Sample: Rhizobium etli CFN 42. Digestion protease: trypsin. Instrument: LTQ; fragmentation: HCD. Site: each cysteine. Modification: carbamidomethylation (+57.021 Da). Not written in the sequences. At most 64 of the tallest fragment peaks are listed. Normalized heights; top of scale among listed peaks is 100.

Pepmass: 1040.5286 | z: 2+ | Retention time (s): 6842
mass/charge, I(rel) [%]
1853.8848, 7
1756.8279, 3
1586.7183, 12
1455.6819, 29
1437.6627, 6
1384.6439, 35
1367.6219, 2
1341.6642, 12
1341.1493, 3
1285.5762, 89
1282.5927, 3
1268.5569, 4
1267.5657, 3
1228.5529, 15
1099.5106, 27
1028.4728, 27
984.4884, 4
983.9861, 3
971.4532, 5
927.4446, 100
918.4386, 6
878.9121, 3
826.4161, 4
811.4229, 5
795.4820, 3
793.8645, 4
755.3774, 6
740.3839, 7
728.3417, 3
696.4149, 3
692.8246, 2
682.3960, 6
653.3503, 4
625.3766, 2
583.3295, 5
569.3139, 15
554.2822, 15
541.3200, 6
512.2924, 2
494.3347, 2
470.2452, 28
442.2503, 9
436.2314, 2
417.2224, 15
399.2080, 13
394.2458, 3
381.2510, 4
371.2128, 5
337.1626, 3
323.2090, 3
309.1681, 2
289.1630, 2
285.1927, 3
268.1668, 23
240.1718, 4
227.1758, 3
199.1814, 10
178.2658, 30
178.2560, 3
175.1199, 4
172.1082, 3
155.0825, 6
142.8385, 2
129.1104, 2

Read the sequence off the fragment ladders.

At charge 2+, a precursor m/z of 1040.5286 gives a neutral mass of 2079.043 Da.

y series, read from the C-terminus, starting from water plus a proton (19.018):
y1 175.1199: +156.1021 = R
y2 289.1630: +114.0431 = N
y? 417.2224: +128.0594 = a gap that fits Q, or A + G (order open)
y? 554.2822: +137.0598 = H
y? 653.3503: +99.0681 = V
y? 740.3839: +87.0336 = S
y? 811.4229: +71.0390 = A
y? 971.4532: +160.0303 = C(+57.02)
y? 1028.4728: +57.0196 = G
y? 1099.5106: +71.0378 = A
y? 1228.5529: +129.0423 = E
y? 1285.5762: +57.0233 = G
y? 1384.6439: +99.0677 = V
y? 1455.6819: +71.0380 = A
y? 1586.7183: +131.0364 = M
y? 1756.8279: +170.1096 = a gap that fits A + V, or G + L/I (order open)
y? 1853.8848: +97.0569 = P
How far from the last y ion to MH+? 226.17 = possibly L/I + L/I

b ions in order from the N-terminus, measured from a proton (1.007):
b2 227.1758: +226.1685 = possibly L/I + L/I
b4 381.2510: +154.0752 = a gap that fits G + P (order open)
b5 494.3347: +113.0837 = L/I
b6 625.3766: +131.0419 = M
b7 696.4149: +71.0383 = A
b8 795.4820: +99.0671 = V

Joining the ladders at b 381.2510 and y 1756.8279: 57.02 = G

These steps get as far as [226.1685]PGLMAVGEAGCASVH[128.0594]NR, leaving the gaps open. L stands for leucine or isoleucine, which have the same mass.

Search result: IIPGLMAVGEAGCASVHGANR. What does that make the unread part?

II accounts for the 226.1685 gap (calc. 226.168).
GA accounts for the 128.0594 gap (calc. 128.059).
Calculated mass 2079.035 Da; observed 2079.043 Da.

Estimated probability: 99%
Fragment ions: 175.1199 y1+; 289.1630 y2+; 417.2224 y4+; 554.2822 y5+; 653.3503 y6+; 740.3839 y7+; 811.4229 y8+; 971.4532 y9+; 1028.4728 y10+; 1099.5106 y11+; 1228.5529 y12+; 1285.5762 y13+; 1384.6439 y14+; 692.8246 y14++; 1455.6819 y15+; 728.3417 y15++; 1586.7183 y16+; 793.8645 y16++; 1756.8279 y18+; 878.9121 y18++; 1853.8848 y19+; 927.4446 y19++; 983.9861 y20++; 227.1758 b2+; 381.2510 b4+; 494.3347 b5+; 625.3766 b6+; 696.4149 b7+; 795.4820 b8+; 399.2080 y4-H2O+; 1267.5657 y13-H2O+; 1268.5569 y13-NH3+; 1367.6219 y14-NH3+; 1437.6627 y15-H2O+; 918.4386 y19-H2O++; 199.1814 a2+; 155.0825 internal PG; 268.1668 internal IPG; 470.2452 internal PGLMA; 569.3139 internal PGLMAV; 984.4884 y20++ isotope